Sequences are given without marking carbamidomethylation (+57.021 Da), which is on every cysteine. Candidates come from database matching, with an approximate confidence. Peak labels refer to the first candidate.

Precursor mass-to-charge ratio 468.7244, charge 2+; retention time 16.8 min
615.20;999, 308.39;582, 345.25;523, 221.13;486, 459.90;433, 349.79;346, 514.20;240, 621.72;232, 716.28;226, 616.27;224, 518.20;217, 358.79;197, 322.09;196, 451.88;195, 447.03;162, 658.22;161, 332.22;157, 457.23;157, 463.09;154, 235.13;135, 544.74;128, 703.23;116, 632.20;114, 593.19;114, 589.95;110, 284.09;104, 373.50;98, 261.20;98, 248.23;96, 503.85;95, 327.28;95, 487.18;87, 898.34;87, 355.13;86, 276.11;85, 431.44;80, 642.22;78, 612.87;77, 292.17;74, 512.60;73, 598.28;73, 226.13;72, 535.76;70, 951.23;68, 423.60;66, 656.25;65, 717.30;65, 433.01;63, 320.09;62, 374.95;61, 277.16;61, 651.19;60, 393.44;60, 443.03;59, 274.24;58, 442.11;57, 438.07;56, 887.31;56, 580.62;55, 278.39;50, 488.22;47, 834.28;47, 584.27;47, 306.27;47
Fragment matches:
  261.20 y2 +NK
  332.22 y3 +A
  447.03 y4 +D
  518.20 y5 +A
  615.20 y6 +P
  308.39 y6^2
  716.28 y7 +T
  358.79 y7^2
  221.13 b2 +GY
  322.09 b3 +T
  598.28 y6-NH3
  349.79 y7-H2O^2
  658.22 b7-H2O
  459.90 p-H2O^2
  616.27 y6 13C
  717.30 y7 13C
What it could be:
* GYTPADANK (prob. 99%)
Elemental formula: C40H61N11O15; Mass error: -0.7 ppm; Matched intensity: 49%; Protein: DNA-directed RNA polymerase subunit alpha (rpoA, P20429); Protein positions: 147-155; Protein's organism: Bacillus subtilis; Neutral mass: 935.434 Da; Order not shown by the fragments: G1-Y2, N8-K9

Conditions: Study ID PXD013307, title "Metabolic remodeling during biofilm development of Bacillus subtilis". The sample was prepared from Bacillus subtilis subsp. subtilis NCIB 3610 = ATCC 6051 = DSM 10. Sample details: strain: NCIB 3610; material: pellicle biofilm cells; time: 32 h. Digestion enzyme: trypsin. The spectra were recorded with HCD fragmentation. Expect fragment mass errors of up to 0.5 m/z.